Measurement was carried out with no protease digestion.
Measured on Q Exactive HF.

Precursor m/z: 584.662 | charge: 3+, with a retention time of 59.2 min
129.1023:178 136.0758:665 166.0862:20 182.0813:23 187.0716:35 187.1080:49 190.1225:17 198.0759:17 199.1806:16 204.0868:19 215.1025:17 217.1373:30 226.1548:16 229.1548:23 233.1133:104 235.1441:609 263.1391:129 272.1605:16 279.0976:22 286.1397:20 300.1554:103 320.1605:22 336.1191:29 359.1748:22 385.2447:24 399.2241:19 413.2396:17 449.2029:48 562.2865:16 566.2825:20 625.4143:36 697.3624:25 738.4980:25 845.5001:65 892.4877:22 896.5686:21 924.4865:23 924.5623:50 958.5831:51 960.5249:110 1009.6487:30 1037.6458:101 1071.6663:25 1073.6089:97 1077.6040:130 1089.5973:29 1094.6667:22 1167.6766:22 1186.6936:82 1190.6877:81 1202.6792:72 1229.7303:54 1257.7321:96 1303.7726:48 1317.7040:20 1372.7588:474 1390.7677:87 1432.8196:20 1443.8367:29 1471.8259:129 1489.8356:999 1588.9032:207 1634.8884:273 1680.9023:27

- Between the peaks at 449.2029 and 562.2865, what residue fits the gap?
  The spacing of 113.0836 matches leucine or isoleucine (L/I), whose residue mass is 113.0841.

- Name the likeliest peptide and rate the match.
  1. YVGEIIGKRGIIGYDV (prob. 99%)

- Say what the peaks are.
  136.08 is imm. Y | 187.07 is internal GE | 215.10 is y2-H2O | 233.11 is y2 | 235.14 is a2 | 263.14 is b2 | 279.10 is internal YD | 286.14 is internal VGE | 300.16 is internal GEI | 320.16 is b3 | 336.12 is internal GYD | 399.22 is internal VGEI | 413.24 is internal GEII | 449.20 is b4 | 562.29 is b5 | 566.28 is y5 | 892.49 is y8 | 1073.61 is b10 | 1077.60 is y10 | 1186.69 is b11 | 1190.69 is y11 | 1303.77 is y12 | 1432.82 is y13 | 1471.83 is y14-H2O | 1489.84 is y14 | 1588.90 is y15 | 1634.89 is b15

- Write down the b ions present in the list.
  b2, b3, b4, b5, b10, b11 and b15.

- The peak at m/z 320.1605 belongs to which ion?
  The peak at m/z 320.1605 comes from b3, that is, the first 3 residues (YVG), charge 1+.